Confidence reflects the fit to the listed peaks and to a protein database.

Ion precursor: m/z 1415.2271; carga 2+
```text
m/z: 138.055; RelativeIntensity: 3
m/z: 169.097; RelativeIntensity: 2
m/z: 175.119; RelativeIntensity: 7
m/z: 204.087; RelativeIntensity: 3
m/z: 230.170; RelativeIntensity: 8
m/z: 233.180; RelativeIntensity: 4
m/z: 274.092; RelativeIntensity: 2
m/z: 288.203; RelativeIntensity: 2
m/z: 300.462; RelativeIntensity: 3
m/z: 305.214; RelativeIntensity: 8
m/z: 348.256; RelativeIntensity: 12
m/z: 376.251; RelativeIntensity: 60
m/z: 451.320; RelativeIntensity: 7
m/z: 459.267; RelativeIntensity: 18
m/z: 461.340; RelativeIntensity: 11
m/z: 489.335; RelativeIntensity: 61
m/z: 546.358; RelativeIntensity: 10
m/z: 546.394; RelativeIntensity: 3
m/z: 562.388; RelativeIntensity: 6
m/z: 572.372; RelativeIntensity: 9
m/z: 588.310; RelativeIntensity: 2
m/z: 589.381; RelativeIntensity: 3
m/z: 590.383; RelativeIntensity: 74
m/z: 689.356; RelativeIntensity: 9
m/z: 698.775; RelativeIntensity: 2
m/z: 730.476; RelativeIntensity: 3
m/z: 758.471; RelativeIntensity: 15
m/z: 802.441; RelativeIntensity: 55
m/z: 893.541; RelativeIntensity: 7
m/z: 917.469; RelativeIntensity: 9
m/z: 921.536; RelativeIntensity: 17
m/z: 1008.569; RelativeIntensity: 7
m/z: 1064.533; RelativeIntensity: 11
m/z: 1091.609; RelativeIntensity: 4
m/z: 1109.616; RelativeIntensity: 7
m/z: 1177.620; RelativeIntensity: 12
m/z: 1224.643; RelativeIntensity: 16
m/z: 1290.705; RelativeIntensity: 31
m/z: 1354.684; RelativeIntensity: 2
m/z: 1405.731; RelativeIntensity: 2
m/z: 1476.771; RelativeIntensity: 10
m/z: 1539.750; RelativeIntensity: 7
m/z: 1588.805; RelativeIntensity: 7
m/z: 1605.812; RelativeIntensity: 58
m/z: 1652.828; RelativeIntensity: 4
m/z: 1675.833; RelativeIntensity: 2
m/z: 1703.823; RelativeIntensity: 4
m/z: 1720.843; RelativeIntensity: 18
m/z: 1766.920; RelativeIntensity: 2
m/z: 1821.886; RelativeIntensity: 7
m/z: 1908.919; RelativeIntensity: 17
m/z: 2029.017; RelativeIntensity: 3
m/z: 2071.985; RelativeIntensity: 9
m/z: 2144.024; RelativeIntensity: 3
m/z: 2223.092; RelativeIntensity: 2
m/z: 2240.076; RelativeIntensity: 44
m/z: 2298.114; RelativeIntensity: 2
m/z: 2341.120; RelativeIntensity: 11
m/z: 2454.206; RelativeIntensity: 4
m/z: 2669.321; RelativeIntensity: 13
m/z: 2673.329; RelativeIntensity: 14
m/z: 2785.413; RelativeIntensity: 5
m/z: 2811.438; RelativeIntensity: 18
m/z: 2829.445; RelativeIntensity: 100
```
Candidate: (tmtpro)-AITPAYSTN(deam)EADIIFDITEGNLR
How sure: almost certain, 99%
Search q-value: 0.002 | Protein match: Fibulin-1-like (LOC103058950, A0A9F5IKQ9) | Protein's organism: Python bivittatus | Residues whose order the peaks leave open: P4-A5, G20-N21
Assignments: precursor+ 2829.445 | b3+ 590.383 | b2+ 489.335 | b1+ 376.251 | y14+ 1605.812 | y7+ 802.441 | y20+ 2240.076 | y11+ 1290.705 | y4+ 459.267 | y15+ 1720.843 | b6+ 921.536 | y17+ 1908.919 | b9+ 1224.643 | b5+ 758.471 | a1+ 348.256 | y10+ 1177.620 | y9+ 1064.533 | a2+ 461.340 | y21+ 2341.120 | y13+ 1476.771 | y6+ 689.356 | y18+ 2071.985 | y8+ 917.469 | b3-H2O+ 572.372 | tag ion 305.214 | b8+ 1109.616 | y16+ 1821.886 | a6+ 893.541 | y1+ 175.119 | b12+ 1539.750 | b7+ 1008.569 | a3+ 562.388 | y22+ 2454.206 | b8-H2O+ 1091.609 | y15-NH3+ 1703.823 | b13+ 1652.828 | a5+ 730.476 | y5+ 588.310 | y2+ 288.203 | y12+ 1405.731 | int. PA 169.097

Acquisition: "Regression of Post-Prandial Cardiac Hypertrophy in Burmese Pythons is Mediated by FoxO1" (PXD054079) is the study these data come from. Species sampled: Python bivittatus. Protein cleavage by trypsin. The experiment used Q Exactive HF-X as its mass spectrometer. Processing: isotope clusters collapsed and converted to charge 1; other peaks left as measured.